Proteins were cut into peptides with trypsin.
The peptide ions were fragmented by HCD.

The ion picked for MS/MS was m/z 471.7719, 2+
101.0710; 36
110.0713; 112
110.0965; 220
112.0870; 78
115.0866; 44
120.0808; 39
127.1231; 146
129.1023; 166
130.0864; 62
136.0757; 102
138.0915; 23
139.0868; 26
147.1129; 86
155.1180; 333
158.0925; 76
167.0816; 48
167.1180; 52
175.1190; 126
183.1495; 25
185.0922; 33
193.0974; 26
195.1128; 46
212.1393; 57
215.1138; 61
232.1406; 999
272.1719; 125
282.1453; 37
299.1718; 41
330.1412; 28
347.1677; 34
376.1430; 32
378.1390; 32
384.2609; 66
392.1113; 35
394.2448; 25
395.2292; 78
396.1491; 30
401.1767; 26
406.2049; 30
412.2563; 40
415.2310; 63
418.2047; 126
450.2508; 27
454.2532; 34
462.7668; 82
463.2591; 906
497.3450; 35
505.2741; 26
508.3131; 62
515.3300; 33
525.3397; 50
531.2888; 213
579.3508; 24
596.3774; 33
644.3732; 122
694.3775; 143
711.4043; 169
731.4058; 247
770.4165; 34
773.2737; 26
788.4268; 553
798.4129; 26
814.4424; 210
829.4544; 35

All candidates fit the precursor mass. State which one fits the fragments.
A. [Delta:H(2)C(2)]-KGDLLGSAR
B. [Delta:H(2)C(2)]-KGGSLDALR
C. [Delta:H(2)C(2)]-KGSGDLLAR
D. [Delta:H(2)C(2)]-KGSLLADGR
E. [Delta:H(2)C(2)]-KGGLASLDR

Result: D, [Delta:H(2)C(2)]-KGSLLADGR.

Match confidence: 90%
Fragment assignments: y(1) +R (175.1190), y(2) +G (232.1406), y(3) +D (347.1677), y(4) +A (418.2047), y(5) +L (531.2888), y(6) +L (644.3732), y(7) +S (731.4058), y(8) +G (788.4268), b(1) +[Delta:H(2)C(2)]-K (155.1180), b(2) +G (212.1393), b(3) +S (299.1718), b(4) +L (412.2563), b(5) +L (525.3397), b(6) +A (596.3774), b(7) +D (711.4043), y(1)-NH3 (158.0925), y(2)-NH3 (215.1138), y(3)-NH3 (330.1412), y(4)-NH3 (401.1767), y(8)-H2O (770.4165), b(2)-NH3 (195.1128), b(3)-NH3 (282.1453), b(4)-H2O (394.2448), b(4)-NH3 (395.2292), b(5)-NH3 (508.3131), b(6)-NH3 (579.3508), b(7)-NH3 (694.3775), a(1) (127.1231), a(4) (384.2609), a(5) (497.3450), precursor-H2O²⁺ (462.7668), precursor-NH3²⁺ (463.2591), immonium R-NH3 (112.0870)